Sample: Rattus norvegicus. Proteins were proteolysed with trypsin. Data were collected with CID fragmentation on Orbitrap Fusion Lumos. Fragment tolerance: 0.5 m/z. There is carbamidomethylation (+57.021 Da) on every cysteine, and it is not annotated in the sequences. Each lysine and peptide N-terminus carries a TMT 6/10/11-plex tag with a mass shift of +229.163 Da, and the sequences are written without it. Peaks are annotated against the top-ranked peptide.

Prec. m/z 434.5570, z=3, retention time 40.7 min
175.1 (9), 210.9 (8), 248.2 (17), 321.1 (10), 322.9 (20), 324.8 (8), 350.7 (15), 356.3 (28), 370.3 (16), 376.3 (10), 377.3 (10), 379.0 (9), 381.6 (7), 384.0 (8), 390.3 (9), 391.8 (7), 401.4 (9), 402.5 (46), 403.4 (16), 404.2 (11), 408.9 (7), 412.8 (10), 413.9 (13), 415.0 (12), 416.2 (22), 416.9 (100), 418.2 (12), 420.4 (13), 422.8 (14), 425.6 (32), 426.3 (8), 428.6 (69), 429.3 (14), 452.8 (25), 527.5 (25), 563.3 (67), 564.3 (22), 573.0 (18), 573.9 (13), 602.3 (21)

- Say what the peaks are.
    175.1 y1 +R
  563.3 y4 +CNN
  350.7 y5++ +H
  602.3 b4
  370.3 b5++ +H
  426.3 b2-H2O
  428.6 parent-H2O+++

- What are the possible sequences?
  #1 TITGHCNNR (0.99)

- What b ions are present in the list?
  b4 and b5.

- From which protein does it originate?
  Myeloperoxidase (Mpo, A0A0G2K1A2), residues 150 to 158.

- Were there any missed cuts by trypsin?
  No, none.

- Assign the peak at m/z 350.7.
  The annotation at m/z 350.7 is y5++, which stands for the last 5 residues (HCNNR), charge 2+.